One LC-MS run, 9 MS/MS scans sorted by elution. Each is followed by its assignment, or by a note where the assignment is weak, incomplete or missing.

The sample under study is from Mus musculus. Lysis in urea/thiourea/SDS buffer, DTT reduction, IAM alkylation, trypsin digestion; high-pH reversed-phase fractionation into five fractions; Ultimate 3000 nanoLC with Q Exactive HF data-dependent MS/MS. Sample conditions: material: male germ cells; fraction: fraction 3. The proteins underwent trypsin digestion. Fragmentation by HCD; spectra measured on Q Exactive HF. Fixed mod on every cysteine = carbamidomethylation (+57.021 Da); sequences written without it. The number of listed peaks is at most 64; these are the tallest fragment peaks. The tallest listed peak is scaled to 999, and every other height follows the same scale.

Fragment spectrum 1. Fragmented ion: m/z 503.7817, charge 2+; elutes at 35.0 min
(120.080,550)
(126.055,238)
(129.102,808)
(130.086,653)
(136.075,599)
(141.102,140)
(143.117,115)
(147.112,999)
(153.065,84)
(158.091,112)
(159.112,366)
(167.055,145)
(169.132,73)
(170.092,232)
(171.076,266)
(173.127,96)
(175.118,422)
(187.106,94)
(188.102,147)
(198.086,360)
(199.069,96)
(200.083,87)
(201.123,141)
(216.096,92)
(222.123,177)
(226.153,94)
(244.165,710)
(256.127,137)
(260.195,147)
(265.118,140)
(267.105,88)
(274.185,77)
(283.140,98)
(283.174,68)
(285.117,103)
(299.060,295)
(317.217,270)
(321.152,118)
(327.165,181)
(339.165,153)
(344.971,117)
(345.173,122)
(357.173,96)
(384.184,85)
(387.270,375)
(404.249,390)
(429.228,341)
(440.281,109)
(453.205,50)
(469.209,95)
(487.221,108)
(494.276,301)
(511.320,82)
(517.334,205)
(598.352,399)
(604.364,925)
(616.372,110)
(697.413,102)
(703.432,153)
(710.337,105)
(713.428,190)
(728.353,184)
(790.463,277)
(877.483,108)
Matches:
1. QSSVSLSGIK picked at isotope +1, near certain
Intensity explained: 43%
Neutral mass: 1005.549 Da (M+1 peak)
Residues whose order the peaks leave open: Q1-S2
Annotation:
129.102  y1-18
130.086  y1-17
147.112  y1
188.102  a2
198.086  b2-18
199.069  b2-17
216.096  b2
260.195  y2
285.117  b3-18
317.217  y3
345.173  int SLSG
384.184  b4-18
404.249  y4
494.276  p-18^2+
517.334  y5
604.364  y6
703.432  y7
728.353  b8-18
790.463  y8

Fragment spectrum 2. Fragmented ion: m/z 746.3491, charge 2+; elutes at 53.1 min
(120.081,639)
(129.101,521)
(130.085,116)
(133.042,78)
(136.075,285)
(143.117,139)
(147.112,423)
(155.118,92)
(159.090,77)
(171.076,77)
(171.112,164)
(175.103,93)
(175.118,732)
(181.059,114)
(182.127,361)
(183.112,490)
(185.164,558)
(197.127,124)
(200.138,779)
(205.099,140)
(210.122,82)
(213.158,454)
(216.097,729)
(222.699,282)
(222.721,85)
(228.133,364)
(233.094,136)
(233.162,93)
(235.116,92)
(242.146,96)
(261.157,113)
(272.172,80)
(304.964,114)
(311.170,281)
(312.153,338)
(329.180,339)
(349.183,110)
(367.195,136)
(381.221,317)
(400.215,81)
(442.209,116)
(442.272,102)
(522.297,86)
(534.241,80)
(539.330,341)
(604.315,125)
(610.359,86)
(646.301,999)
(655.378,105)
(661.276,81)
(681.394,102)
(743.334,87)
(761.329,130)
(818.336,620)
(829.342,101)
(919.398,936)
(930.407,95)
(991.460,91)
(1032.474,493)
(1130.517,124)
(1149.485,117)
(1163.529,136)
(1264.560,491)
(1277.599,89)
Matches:
1. QVTMLTGN(+0.98)GGGWNR, near certain
Mass error: -6.7 ppm
Intensity explained: 39%
Neutral mass: 1490.684 Da
Residues whose order the peaks leave open: Q1-V2, T6-G7, G9-N13
Annotation:
159.090  W immonium
175.118  y1
200.138  a2
210.122  b2-18
228.133  b2
311.170  b3-18
312.153  b3-17
329.180  b3
442.209  b4-18
646.301  y6
761.329  y7
919.398  y9
1032.474  y10
1163.529  y11
1264.560  y12

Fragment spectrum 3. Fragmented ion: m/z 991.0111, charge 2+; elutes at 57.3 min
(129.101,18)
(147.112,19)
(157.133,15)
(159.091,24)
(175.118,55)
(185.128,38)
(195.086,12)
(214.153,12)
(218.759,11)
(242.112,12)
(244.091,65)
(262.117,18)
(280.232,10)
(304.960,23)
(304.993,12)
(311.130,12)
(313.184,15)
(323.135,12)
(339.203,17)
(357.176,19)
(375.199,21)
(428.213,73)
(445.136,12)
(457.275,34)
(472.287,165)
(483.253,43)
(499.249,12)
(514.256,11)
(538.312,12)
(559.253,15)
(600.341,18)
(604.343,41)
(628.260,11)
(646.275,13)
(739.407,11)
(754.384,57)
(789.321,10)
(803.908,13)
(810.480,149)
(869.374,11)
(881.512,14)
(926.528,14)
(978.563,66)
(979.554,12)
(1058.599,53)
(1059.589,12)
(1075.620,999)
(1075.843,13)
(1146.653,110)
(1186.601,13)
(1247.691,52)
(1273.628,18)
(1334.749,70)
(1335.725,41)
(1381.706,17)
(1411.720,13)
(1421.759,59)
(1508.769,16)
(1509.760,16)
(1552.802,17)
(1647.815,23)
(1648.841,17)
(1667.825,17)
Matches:
1. ALQDMSSTAPPAPLQPSIR picked at isotope +1, near certain
Intensity explained: 77%
Neutral mass: 1980.008 Da (M+1 peak)
Residues whose order the peaks leave open: A1-L2, P13-L14, P16-I18
Annotation:
157.133  a2
175.118  y1
185.128  b2
244.091  int QD
313.184  b3
339.203  int PLQ
357.176  int LQD
428.213  b4
472.287  y4
538.312  y10^2+
559.253  b5
600.341  y5
604.343  int PPAPLQ
628.260  b6-18
646.275  b6
810.480  y7
881.512  y8
978.563  y9
1058.599  y10-17
1075.620  y10
1146.653  y11
1247.691  y12
1334.749  y13
1421.759  y14
1552.802  y15
1667.825  y16

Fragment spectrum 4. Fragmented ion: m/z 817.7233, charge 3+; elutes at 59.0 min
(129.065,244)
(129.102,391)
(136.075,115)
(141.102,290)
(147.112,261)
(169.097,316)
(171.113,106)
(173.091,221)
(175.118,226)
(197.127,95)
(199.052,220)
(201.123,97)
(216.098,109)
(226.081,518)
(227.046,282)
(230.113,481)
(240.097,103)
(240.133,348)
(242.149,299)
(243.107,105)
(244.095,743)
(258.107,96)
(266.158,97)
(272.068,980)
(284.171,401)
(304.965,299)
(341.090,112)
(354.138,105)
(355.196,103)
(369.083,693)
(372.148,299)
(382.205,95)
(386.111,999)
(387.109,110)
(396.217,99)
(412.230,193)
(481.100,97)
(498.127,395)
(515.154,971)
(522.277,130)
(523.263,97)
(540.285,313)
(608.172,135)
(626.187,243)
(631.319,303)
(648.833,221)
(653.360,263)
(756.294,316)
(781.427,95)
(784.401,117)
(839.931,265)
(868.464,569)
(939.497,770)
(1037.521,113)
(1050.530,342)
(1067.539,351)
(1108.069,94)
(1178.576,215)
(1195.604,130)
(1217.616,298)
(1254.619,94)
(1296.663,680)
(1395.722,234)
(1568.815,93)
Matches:
1. CQ(-17.03)NEQLQTAVTQQASQIQQHK, toss-up
2. CQN(-17.03)EQLQTAVTQQASQIQQHK, long shot
Neutral mass: 2450.148 Da
Annotation, taking the likeliest candidate:
129.102  y1-18
147.112  y1
171.113  int AV
173.091  int TA
201.123  int VT
216.098  int SQ
226.081  int Q(-17.03)N
230.113  int QT
240.097  int EQ-18
242.149  int QL
258.107  int EQ
266.158  y2-18
272.068  b2
284.171  y2
354.138  int NEQ-18
369.083  b3-17
372.148  int NEQ
386.111  b3
412.230  y3
498.127  b4-17
515.154  b4
522.277  y4-18
523.263  y4-17
540.285  y4
626.187  b5-17
648.833  y11^2+
756.294  b6
781.427  y6
784.401  y14^2+
839.931  y15-17^2+
868.464  y7
939.497  y8
1050.530  y9-17
1178.576  y10-17
1195.604  y10
1296.663  y11
1395.722  y12

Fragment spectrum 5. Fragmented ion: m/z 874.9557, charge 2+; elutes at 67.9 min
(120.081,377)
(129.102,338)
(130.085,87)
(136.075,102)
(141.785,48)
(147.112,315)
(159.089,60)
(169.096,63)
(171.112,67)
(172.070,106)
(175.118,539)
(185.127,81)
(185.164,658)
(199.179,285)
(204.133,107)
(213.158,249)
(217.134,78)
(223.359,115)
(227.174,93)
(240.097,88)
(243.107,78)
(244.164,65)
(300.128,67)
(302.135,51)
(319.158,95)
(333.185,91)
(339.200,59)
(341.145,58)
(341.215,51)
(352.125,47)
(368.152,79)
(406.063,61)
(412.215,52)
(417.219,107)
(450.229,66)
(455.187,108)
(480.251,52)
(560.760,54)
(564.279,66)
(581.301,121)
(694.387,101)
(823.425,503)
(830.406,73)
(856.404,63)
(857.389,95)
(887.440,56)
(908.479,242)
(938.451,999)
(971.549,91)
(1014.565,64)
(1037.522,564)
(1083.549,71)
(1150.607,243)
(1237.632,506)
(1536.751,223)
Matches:
1. VIGNQSLVN(+0.98)ELTFSAR, near certain
Mass error: -7.8 ppm
Intensity explained: 64%
Neutral mass: 1747.897 Da
Residues whose order the peaks leave open: V1-I2, G3-Q5, S14-A15
Annotation:
120.081  F immonium
171.112  int IG
172.070  int GN
175.118  y1
185.164  a2
213.158  b2
243.107  int NQ
300.128  int GNQ
333.185  y3
480.251  y4
564.279  y5-17
581.301  y5
694.387  y6
823.425  y7
908.479  b9-18
938.451  y8
1037.522  y9
1150.607  y10
1237.632  y11
1536.751  y14

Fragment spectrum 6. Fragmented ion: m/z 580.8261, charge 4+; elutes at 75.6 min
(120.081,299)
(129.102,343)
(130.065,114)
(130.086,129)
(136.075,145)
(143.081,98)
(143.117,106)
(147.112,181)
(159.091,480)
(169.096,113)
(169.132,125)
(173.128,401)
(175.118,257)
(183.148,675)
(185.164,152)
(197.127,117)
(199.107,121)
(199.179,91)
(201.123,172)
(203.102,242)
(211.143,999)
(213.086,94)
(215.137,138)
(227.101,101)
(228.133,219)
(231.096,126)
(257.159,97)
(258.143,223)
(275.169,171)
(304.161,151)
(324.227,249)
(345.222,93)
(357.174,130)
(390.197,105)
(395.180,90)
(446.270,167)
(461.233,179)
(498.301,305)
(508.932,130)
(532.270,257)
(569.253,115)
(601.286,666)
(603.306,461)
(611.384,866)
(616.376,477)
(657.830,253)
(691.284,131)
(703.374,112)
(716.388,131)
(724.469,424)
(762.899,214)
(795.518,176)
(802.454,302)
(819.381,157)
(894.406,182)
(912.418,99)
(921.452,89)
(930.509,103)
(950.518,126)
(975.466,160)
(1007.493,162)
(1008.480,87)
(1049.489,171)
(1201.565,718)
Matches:
1. KGVAAALLAPLLPEGVKEEEER picked at isotope +1, near certain
Intensity explained: 34%
Neutral mass: 2319.275 Da (M+1 peak)
Residues whose order the peaks leave open: K1-A6, P10-L11, P13-E14, G15-V16
Annotation:
169.096  b2-17
175.118  y1
228.133  int GVA
304.161  y2
324.227  int PLL
498.301  b6
508.932  y13^3+
601.286  y10^2+
611.384  b7
657.830  y11^2+
691.284  y5
724.469  b8
762.899  y13^2+
819.381  y6
975.466  y8
1201.565  y10

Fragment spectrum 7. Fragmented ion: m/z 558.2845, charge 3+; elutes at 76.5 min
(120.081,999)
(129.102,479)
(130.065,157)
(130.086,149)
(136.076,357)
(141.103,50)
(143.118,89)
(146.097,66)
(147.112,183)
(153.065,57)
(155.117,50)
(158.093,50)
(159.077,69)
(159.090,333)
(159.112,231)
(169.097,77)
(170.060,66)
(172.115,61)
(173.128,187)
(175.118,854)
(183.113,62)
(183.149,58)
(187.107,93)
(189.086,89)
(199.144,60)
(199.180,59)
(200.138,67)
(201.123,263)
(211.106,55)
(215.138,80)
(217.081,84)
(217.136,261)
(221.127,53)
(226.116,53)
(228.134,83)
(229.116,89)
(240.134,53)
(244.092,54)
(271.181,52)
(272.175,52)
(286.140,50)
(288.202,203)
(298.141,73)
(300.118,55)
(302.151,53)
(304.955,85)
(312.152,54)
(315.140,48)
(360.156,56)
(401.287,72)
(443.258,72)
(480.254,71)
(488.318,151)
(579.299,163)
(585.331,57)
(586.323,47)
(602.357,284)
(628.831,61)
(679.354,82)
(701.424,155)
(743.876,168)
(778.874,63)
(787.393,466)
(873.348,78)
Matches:
1. VSETVAFTDVNSILR and a sodium ion in place of a proton (+21.982 Da), position not fixed by the fragments, very likely
Neutral mass: 1671.832 Da
Annotation:
120.081  F immonium
158.093  y1-17
159.112  a2
169.097  b2-18
173.128  int TV-28
175.118  y1
183.113  int TV-18
187.107  b2
189.086  int SE-28
201.123  int TV
217.081  int SE
288.202  y2
298.141  b3-18
401.287  y3
488.318  y4
579.299  y10^2+
585.331  y5-17
602.357  y5
628.831  y11^2+
679.354  y12^2+
701.424  y6
743.876  y13^2+
778.874  y14-17^2+
787.393  y14^2+

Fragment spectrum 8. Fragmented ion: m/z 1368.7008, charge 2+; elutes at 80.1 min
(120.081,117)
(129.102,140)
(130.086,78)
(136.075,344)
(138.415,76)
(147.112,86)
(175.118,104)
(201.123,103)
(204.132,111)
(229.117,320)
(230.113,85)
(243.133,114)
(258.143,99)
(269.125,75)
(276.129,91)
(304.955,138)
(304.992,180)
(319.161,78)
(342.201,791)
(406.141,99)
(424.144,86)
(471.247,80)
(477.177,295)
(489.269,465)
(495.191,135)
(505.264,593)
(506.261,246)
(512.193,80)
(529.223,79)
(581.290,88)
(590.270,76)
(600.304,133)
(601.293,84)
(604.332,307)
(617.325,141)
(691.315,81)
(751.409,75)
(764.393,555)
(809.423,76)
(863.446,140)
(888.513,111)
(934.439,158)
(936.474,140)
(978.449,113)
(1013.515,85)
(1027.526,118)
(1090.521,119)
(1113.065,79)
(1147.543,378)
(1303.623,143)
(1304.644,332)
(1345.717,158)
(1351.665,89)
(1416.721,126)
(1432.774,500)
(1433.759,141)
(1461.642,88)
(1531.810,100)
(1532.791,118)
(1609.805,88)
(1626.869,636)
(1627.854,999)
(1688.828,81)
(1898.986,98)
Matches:
1. EMYALTQGTIPIIGVGGVSSGQDALEK picked at isotope +2, very likely
Intensity explained: 35%
Neutral mass: 2735.387 Da (M+2 peak)
Residues whose order the peaks leave open: E1-Y3, L5-I10, P11-I12, G14-V15, G17-V18, S19-E26
Annotation:
129.102  y1-18
130.086  y1-17
136.075  Y immonium
147.112  y1
258.143  y2-18
406.141  b3-18
424.144  b3
477.177  b4-18
495.191  b4
590.270  b5-18
691.315  b6-18
934.439  y9
1090.521  y11
1147.543  y12
1303.623  y14
1416.721  y15
1609.805  y17-17
1626.869  y17
1627.854  b16-17

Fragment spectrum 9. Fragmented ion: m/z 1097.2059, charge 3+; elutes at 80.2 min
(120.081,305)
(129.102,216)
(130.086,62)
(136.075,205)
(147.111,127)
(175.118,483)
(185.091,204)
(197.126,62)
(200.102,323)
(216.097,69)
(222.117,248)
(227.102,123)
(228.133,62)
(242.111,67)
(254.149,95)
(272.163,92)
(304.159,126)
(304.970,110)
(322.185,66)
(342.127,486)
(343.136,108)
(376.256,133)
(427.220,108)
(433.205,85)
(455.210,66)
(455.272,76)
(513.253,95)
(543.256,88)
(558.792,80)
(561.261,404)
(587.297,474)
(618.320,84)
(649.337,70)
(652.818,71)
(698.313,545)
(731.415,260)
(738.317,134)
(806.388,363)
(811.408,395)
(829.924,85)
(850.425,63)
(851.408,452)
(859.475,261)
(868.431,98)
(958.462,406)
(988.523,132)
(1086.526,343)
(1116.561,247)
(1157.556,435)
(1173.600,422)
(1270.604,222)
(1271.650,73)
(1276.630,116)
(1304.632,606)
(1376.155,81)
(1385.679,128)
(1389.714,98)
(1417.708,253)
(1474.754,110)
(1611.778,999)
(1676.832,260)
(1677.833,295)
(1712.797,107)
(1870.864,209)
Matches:
1. RGIQYLQEQGMLGTTPEDIAQFLHQEER picked at isotope +2, near certain
Intensity explained: 78%
Neutral mass: 3288.596 Da (M+2 peak)
Residues whose order the peaks leave open: R1-Q4, P16-E17, D18-I19
Annotation:
120.081  F immonium
136.075  Y immonium
175.118  y1
200.102  int AQ
227.102  int PE
304.159  y2
342.127  int PED
433.205  y3
455.210  int PEDI
455.272  b4
543.256  y4-18
558.792  b9^2+
561.261  y4
587.297  b10^2+
618.320  b5
652.818  b11^2+
698.313  y5
731.415  b6
806.388  y13^2+
811.408  y6
829.924  b15-18^2+
859.475  b7
958.462  y7
988.523  b8
1086.526  y8
1116.561  b9
1157.556  y9
1173.600  b10
1270.604  y22-17^2+
1304.632  b11
1385.679  y11
1389.714  a12
1417.708  b12
1474.754  b13
1611.778  y13
1676.832  b15
1677.833  b15 isotope
1712.797  y14
1870.864  y16